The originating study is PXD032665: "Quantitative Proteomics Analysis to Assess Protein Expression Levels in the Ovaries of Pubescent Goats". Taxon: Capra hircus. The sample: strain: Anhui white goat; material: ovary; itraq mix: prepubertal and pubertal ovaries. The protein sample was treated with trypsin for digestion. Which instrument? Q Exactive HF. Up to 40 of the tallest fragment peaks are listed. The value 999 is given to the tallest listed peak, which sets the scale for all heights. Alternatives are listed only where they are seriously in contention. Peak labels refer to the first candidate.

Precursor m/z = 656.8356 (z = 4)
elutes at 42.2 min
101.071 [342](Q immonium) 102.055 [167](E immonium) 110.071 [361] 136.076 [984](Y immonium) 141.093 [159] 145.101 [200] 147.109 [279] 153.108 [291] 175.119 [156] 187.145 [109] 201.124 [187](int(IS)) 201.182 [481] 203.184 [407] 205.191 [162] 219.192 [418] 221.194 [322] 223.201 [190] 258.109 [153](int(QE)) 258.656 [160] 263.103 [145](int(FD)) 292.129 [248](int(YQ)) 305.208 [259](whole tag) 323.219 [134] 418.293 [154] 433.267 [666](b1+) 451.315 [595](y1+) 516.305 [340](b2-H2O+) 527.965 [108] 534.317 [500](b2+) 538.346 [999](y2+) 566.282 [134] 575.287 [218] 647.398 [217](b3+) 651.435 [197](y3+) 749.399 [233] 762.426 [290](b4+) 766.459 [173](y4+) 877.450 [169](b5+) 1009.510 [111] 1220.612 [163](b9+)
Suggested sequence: [+304.2054]-QTIDN[+0.9840]SQGAYQEAFDISK[+304.2054] (confidence 98%)
Mods: an iTRAQ 8-plex tag on the N-terminus, deamidation on N5 and an iTRAQ 8-plex tag on K18 | Explained intensity: 59% | Backbone bonds with an ion: 10 of 17 | Observed mass: 2623.313 Da